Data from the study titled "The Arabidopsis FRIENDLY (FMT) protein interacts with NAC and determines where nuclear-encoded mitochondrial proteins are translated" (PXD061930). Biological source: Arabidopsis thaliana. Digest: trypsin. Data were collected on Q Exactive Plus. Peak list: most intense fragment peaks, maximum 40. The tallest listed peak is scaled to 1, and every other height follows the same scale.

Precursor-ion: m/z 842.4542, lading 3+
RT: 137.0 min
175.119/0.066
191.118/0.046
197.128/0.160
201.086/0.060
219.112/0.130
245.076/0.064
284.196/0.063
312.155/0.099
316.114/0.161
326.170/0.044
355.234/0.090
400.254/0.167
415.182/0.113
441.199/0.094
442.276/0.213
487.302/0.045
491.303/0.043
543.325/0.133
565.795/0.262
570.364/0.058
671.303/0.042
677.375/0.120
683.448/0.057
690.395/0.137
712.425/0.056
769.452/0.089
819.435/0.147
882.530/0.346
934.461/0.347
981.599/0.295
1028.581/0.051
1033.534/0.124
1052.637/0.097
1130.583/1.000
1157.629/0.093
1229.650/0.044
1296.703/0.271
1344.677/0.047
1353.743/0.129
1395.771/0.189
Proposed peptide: KLLDELGIVAEDVPVDEFTPLGR 99%
Intensity explained: 82% | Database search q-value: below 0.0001 | Precursor neutral mass: 2524.341 Da
Peak labels: 1130.583: y10; 934.461: y8; 882.530: b8; 981.599: b9; 1296.703: b12; 565.795: y10^2; 442.276: y4; 1395.771: b13; 316.114: AED internal; 197.128: VP internal; 819.435: y7; 690.395: y6; 543.325: y5; 1033.534: y9; 415.182: DELG internal; 312.155: DVP internal; 1052.637: b10; 441.199: EDVP internal; 769.452: b7; 175.119: y1; 245.076: DE internal; 284.196: LGI internal; 201.086: AE internal; 712.425: b6; 1344.677: y12; 1229.650: y11; 491.303: b9^2
Probable co-eluting peptide: FALPVEDMVLGLPVGK (2+, m/z 842.97): 219.112: b2; 400.254: y4; 570.364: y6; 683.448: y7; 1028.581: y10; 1157.629: y11; 1353.743: y13